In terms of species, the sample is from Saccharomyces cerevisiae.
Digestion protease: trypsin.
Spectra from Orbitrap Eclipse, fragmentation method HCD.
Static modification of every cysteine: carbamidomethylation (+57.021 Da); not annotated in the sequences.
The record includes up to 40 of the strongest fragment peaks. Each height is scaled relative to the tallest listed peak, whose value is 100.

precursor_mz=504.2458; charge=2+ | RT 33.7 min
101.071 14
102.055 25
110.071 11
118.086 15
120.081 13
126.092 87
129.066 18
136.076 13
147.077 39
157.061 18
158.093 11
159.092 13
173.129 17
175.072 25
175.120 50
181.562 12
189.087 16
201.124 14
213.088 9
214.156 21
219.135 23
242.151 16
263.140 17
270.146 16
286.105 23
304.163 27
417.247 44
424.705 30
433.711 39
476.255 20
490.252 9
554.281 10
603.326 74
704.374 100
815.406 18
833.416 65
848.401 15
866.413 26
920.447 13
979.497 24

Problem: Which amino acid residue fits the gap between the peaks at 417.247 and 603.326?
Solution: The separation is 186.079, consistent with tryptophan (W) at residue mass 186.079.

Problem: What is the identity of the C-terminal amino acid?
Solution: Arginine [R].

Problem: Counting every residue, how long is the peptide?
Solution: Residue count: 8.

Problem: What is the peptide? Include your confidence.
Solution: SSETWLER
Match probability: 0.99

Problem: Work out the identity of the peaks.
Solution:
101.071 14 none
102.055 25 imm(E)
110.071 11 none
118.086 15 none
120.081 13 none
126.092 87 none
129.066 18 none
136.076 13 none
147.077 39 a2
157.061 18 b2-H2O
158.093 11 y1-NH3
159.092 13 imm(W)
173.129 17 none
175.072 25 b2
175.120 50 y1
181.562 12 none
189.087 16 none
201.124 14 none
213.088 9 none
214.156 21 none
219.135 23 none
242.151 16 none
263.140 17 none
270.146 16 none
286.105 23 b3-H2O
304.163 27 y2
417.247 44 y3
424.705 30 none
433.711 39 none
476.255 20 none
490.252 9 none
554.281 10 none
603.326 74 y4
704.374 100 y5
815.406 18 y6-H2O
833.416 65 y6
848.401 15 none
866.413 26 none
920.447 13 y7
979.497 24 none